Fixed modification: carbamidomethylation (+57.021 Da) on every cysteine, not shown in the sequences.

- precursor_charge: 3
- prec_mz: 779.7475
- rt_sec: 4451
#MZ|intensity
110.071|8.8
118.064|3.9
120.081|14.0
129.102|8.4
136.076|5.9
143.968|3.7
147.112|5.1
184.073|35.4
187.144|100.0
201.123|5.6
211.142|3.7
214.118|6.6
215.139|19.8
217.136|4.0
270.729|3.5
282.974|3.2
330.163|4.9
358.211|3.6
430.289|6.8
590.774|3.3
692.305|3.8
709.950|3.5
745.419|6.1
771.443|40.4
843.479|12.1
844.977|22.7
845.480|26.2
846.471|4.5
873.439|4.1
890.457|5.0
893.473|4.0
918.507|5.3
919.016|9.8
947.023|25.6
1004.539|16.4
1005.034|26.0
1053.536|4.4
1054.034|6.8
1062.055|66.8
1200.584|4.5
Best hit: TLDDGFFPFIILDAINDRVR
Reliability: fairly confident
Modifications: none
Formula: C108H165N27O31
Precursor mass error: +1.8 ppm
Matched intensity: 75%
Precursor neutral mass: 2336.221 Da
Fragment assignments: 430.289 -> y3, 843.479 -> y7, 771.443 -> y13^2, 844.977 -> y14^2, 918.507 -> y15^2, 947.023 -> y16^2, 1004.539 -> y17^2, 1062.055 -> y18^2, 215.139 -> b2, 330.163 -> b3, 1053.536 -> y18-17^2, 187.144 -> a2, 358.211 -> PFI internal, 120.081 -> imm F, 845.480 -> y14^2+i, 919.016 -> y15^2+i, 1005.034 -> y17^2+i, 1054.034 -> y18-17^2+i

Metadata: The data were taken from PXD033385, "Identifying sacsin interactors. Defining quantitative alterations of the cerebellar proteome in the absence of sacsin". Organisms in this study: Homo sapiens and Mus musculus. Recorded for this sample: strain: C57BL/6; material: cerebellum; genotype: Sacs knockout; extract: whole tissue lysate (8 M urea); method: Orbitrap Exploris 480. Peptides were produced with trypsin as the protease. Precursors were fragmented using HCD.